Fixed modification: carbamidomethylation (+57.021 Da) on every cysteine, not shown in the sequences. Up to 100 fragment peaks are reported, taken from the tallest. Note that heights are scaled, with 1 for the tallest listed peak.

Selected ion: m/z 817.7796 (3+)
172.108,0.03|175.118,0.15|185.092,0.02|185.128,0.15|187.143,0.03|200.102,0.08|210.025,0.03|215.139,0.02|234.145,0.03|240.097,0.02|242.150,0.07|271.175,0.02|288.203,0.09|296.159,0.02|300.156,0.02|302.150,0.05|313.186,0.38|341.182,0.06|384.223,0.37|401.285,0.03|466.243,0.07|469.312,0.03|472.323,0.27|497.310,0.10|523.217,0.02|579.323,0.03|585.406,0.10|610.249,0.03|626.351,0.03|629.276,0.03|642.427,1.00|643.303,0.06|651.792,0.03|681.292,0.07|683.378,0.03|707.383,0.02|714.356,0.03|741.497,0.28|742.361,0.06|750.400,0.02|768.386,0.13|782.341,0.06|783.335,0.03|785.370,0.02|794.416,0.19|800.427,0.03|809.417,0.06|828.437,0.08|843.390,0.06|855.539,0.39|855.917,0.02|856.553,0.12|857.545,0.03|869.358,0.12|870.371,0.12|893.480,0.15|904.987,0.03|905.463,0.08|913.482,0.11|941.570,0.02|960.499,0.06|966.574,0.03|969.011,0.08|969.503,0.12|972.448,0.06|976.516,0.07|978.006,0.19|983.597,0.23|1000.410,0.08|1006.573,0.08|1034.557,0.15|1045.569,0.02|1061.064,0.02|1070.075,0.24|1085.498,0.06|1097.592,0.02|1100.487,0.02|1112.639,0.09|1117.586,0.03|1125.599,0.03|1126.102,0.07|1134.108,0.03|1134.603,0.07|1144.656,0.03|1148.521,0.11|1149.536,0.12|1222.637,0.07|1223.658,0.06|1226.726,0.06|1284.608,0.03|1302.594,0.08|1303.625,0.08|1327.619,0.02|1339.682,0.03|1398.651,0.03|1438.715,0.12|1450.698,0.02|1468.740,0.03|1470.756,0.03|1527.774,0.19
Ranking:
* ALQAIEGLKGDNEEQNVGIALLR 99%
Modified residues: none
Chemical formula: C105H179N31O36
Matched intensity: 63%
Bond coverage: 19 of 22
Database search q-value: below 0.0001
Species: Pseudomonas aeruginosa
Order taken from the database: A1-L2, D11-E13
Interpreted peaks:
ion	m/z
y1 +R	175.118
y2 +L	288.203
y3 +L	401.285
y4 +A	472.323
y5 +I	585.406
y6 +G	642.427
y7 +V	741.497
y8 +N	855.539
y9 +Q	983.597
y10 +E	1112.639
y13 +DNE	1470.756
y14 +G	1527.774
y15^2+ +K	828.437
y17^2+ +GL	913.482
y18^2+ +E	978.006
y19^2+ +I	1034.557
y20^2+ +A	1070.075
y21^2+ +Q	1134.108
b2 +AL	185.128
b3 +Q	313.186
b4 +A	384.223
b5 +I	497.310
b6 +E	626.351
b7 +G	683.378
b13	1339.682
b14 +E	1468.740
b16^2+ +QN	855.917
b17^2+ +V	905.463
y2-NH3	271.175
y9-NH3	966.574
y11-H2O	1223.658
y17-NH3^2+	904.987
y18-H2O^2+	969.011
y18-NH3^2+	969.503
y20-H2O^2+	1061.064
y21-NH3^2+	1125.599
b3-NH3	296.159
b14-H2O	1450.698
a5	469.312
internal QA-CO	172.108
internal QA	200.102
internal LQ	242.150
internal IEG	300.156
y21-NH3^2+ 13C	1126.102
Probable co-eluting peptide: VPSESELVSQLGFSR (2+, m/z 817.92): y4 466.243, y5 579.323, b6 629.276, y6 707.383, b7 742.361, y7 794.416, y8 893.480, y9 1006.573, y11 1222.637, y13 1438.715

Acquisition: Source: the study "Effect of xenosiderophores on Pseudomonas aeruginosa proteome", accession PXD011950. Organism: Pseudomonas aeruginosa PAO1. Recorded for this sample: strain: PAO1; material: cell lysate; medium: iron-starvation medium. The digest was prepared with trypsin. Instrument | Q Exactive.